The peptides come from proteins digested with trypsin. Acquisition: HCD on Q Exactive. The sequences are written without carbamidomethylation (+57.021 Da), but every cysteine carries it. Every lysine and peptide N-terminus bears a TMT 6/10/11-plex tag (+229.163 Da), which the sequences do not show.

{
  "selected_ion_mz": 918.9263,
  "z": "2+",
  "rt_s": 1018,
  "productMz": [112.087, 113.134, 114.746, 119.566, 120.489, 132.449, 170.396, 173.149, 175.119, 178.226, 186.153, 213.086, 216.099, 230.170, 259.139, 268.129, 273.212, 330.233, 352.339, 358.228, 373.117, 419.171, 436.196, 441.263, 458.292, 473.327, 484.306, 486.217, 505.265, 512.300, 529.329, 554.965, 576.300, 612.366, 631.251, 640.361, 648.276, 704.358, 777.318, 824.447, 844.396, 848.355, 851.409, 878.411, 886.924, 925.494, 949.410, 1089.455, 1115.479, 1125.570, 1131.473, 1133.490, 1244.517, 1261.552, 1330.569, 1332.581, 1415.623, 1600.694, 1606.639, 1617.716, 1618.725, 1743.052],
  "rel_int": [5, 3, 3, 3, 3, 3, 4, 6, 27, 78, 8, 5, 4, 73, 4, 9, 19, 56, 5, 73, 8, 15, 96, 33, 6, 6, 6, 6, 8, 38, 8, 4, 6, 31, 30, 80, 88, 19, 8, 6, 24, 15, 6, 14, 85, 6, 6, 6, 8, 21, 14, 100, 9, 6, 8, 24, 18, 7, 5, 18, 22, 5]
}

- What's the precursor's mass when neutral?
  By the relation M = (m/z − 1.00728) × 2, M is 1835.838 Da.

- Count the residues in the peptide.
  Peptide length = 14 residues.

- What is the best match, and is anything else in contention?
  QM[Oxidation]AQPSTAEPDCTR (0.99)

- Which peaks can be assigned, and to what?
  112.087 immonium R-17; 175.119 y1; 213.086 int PD; 230.170 whole tag; 259.139 y2-17; 330.233 a1; 358.228 b1; 373.117 int PDC; 419.171 y3-17; 436.196 y3; 441.263 b2-64; 486.217 int PSTAE; 505.265 b2; 512.300 b3-64; 576.300 b3; 631.251 y5-17; 640.361 b4-64; 648.276 y5; 704.358 b4; 777.318 y6; 824.447 b6-64; 848.355 y7; 886.924 parent-64^2; 925.494 b7-64; 949.410 y8; 1115.479 y10-18; 1125.570 b9-64; 1133.490 y10; 1244.517 y11-17; 1261.552 y11; 1332.581 y12; 1415.623 y13-64

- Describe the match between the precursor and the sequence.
  By calculation the m/z is 918.9245, which means an error of +1.9 ppm.

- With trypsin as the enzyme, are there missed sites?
  None.

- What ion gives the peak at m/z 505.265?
  It is b2 at m/z 505.265: the first 2 residues (QM), charge 1+.